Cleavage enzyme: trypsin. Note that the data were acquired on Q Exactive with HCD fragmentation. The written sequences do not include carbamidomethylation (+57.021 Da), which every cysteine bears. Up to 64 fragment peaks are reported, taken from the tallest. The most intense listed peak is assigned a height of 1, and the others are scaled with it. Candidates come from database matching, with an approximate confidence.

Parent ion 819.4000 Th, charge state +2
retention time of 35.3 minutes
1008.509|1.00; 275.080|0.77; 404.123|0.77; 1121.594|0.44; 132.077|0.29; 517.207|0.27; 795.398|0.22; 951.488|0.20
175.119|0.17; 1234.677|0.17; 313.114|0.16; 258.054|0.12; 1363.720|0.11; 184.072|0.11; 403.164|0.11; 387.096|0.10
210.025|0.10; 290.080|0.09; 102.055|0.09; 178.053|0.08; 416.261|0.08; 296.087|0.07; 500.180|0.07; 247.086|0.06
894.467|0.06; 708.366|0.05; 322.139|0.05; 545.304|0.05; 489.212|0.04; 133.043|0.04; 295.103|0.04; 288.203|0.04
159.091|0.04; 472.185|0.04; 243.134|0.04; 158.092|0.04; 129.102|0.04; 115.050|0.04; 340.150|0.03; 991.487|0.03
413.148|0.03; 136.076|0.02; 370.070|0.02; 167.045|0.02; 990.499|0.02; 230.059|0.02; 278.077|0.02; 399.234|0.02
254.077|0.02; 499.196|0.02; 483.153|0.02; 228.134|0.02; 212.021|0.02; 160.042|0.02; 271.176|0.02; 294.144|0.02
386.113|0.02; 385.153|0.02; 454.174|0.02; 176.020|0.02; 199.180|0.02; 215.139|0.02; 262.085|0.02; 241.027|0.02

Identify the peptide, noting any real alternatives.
{"NCELIGGVSYEQIR": 0.99}

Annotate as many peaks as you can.
175.119,y1
288.203,y2
416.261,y3
545.304,y4
708.366,y5
795.398,y6
894.467,y7
951.488,y8
1008.509,y9
1121.594,y10
1234.677,y11
1363.720,y12
275.080,b2
404.123,b3
517.207,b4
158.092,y1-NH3
271.176,y2-NH3
399.234,y3-NH3
990.499,y9-H2O
991.487,y9-NH3
258.054,b2-NH3
386.113,b3-H2O
387.096,b3-NH3
499.196,b4-H2O
500.180,b4-NH3
247.086,a2
489.212,a4
115.050,GG internal
215.139,EL-CO internal
228.134,IGG internal
243.134,EL internal
262.085,CE-CO internal
290.080,CE internal
385.153,CEL-H2O internal
403.164,CEL internal
102.055,immonium E
133.043,immonium C(cam)
136.076,immonium Y

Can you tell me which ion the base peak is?
m/z 1008.509 is labelled y9, which refers to the last 9 residues (GGVSYEQIR), charge 1+.

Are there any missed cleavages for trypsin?
None present.

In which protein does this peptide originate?
Saposin B-type domain-containing protein (A0A1I8GAE8), residues 133 to 146; it is shared, with other genes numbering 1.